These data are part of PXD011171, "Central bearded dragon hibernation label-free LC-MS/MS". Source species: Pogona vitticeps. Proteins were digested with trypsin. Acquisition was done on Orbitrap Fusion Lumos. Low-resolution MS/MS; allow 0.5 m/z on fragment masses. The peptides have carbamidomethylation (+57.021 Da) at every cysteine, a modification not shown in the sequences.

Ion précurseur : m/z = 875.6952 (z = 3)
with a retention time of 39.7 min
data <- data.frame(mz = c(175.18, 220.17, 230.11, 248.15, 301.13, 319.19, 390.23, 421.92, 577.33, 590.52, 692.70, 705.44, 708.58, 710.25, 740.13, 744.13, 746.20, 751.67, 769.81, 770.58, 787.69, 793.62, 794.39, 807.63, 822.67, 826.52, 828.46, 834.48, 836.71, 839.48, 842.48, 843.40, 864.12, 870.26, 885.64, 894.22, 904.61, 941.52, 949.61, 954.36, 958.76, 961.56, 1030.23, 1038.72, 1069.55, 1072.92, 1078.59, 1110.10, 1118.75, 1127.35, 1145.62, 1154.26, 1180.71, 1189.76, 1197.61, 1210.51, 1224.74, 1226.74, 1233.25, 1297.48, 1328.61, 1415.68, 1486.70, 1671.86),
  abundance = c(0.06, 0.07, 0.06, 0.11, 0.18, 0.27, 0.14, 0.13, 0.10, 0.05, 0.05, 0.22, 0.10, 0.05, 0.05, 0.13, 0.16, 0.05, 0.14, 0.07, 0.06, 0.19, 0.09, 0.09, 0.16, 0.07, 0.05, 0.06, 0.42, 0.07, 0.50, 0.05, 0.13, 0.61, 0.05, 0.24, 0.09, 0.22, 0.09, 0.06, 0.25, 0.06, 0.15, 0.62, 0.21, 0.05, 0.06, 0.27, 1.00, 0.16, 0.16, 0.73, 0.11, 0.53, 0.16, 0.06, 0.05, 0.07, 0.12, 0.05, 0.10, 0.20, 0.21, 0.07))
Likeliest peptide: CSAACCEDGKASMQQVHQCIER [very strong]
PTMs: only the fixed ones; Elemental formula: C100H165N35O38S5; Theoretical neutral mass: 2624.0658 Da; Share of listed intensity explained: 77%; Bond coverage: 18 of 21; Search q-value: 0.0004; Precursor neutral mass: 2624.064 Da
Peak assignments: 175.18 y1, 577.33 y4, 705.44 y5, 842.48 y6, 421.92 y6^2, 941.52 y7, 1069.55 y8, 1197.61 y9, 1328.61 y10, 1415.68 y11, 708.58 y11^2, 1486.70 y12, 744.13 y12^2, 1671.86 y14, 836.71 y14^2, 894.22 y15^2, 958.76 y16^2, 1038.72 y17^2, 692.70 y17^3, 1118.75 y18^2, 746.20 y18^3, 1154.26 y19^2, 1189.76 y20^2, 793.62 y20^3, 1233.25 y21^2, 822.67 y21^3, 248.15 b2, 319.19 b3, 390.23 b4, 710.25 b6, 839.48 b7, 954.36 b8, 1210.51 b11, 1297.48 b12, 949.61 y16-H2O^2, 230.11 b2-H2O, 301.13 b3-H2O, 220.17 a2, 769.81 b14-H2O^2 or y19^3, 1180.71 y20-H2O^2 or y9-NH3, 843.40 y6 iso1